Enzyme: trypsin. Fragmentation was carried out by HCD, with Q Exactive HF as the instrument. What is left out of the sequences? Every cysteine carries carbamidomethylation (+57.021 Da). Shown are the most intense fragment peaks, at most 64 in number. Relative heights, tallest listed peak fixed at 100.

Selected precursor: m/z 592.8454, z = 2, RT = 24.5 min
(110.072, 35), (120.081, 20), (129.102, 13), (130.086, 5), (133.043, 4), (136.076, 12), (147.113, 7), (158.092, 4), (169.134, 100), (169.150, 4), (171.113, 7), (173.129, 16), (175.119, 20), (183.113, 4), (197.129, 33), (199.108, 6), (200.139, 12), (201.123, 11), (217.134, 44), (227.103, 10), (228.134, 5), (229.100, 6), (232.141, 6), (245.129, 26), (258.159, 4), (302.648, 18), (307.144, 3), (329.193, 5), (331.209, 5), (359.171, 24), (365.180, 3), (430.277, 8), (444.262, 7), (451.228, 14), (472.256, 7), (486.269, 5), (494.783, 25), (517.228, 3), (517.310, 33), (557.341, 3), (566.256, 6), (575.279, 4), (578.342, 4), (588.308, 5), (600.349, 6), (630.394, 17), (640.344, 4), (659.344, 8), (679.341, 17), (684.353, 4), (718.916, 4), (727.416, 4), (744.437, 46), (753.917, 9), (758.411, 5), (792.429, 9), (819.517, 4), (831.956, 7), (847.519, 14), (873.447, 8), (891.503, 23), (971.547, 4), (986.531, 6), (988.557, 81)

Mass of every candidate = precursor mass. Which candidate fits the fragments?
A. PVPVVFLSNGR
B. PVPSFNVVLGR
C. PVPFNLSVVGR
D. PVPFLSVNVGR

Option C. Tally of matched b and y ions: 7 for A, 6 for B, 11 for C and 8 for D.

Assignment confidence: high
Peak annotations: y1 +R = 175.119 | y2 +G = 232.141 | y3 +V = 331.209 | y4 +V = 430.277 | y5 +S = 517.310 | y6 +L = 630.394 | y7 +N = 744.437 | y8 +F = 891.503 | y9 +P = 988.557 | y9++ = 494.783 | b2 +PV = 197.129 | y1-NH3 = 158.092 | y7-NH3 = 727.416 | y9-NH3++ = 486.269 | a2 = 169.134 | int LS-CO = 173.129 | int LS-H2O = 183.113 | int NL-CO = 200.139 | int LS = 201.123 | int PF-CO = 217.134 | int NL = 228.134 | int PF = 245.129 | int PFN = 359.171 | int PFNL = 472.256 | immonium F = 120.081